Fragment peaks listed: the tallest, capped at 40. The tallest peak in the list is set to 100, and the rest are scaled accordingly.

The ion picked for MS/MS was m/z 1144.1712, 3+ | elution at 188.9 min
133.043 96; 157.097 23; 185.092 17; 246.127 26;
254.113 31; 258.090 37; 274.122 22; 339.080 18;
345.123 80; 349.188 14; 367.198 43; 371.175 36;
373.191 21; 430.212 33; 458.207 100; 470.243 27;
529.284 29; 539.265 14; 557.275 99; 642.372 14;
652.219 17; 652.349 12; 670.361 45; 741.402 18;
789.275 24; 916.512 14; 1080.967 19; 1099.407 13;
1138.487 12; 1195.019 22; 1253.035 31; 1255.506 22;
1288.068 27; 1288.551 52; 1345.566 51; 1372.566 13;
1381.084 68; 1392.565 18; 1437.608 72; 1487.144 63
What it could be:
1. SPC[+57.0215]IVLADADLDNAVEFAHHGVFYHQGQC[+57.0215]C[+57.0215]	0.99
Modifications: carbamidomethylation on C3, carbamidomethylation on C29 and carbamidomethylation on C30; Calculated monoisotopic mass: 3429.4965 Da; Mass error: -1.4 ppm; Intensity explained: 86%; Bonds covered: 16 of 29; Protein match: Aldehyde dehydrogenase 1A1 (ALDH1A1, P00352); Residues: 274-303; Order not fixed by the main ion series: S1-P2, A9-D10, N13-H19, G21-V22, F23-Y24, Q26-Q28
Annotation:
- imm C(cam), 133.043
- a2, 157.097
- b2, 185.092
- int C[+57.0215]I-CO, 246.127
- int PC[+57.0215], 258.090
- int C[+57.0215]I, 274.122
- y2, 339.080
- b3, 345.123
- int PC[+57.0215]I, 371.175
- int C[+57.0215]IV, 373.191
- a4, 430.212
- b4, 458.207
- int PC[+57.0215]IV, 470.243
- a5, 529.284
- b5-H2O, 539.265
- b5, 557.275
- y5, 652.219
- b6-H2O, 652.349
- b6, 670.361
- b7, 741.402
- y6, 789.275
- y18++, 1080.967
- y8, 1099.407
- y19++, 1138.487
- y20++, 1195.019
- y10, 1255.506
- y22++, 1288.068
- y23++, 1345.566
- y24-NH3++, 1372.566
- y24++, 1381.084
- y11, 1392.565
- y25++, 1437.608
- y26++, 1487.144

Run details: Sample species: Homo sapiens. Experimental condition: method: Q Exactive, LC-MS/MS. Fragmentation | HCD.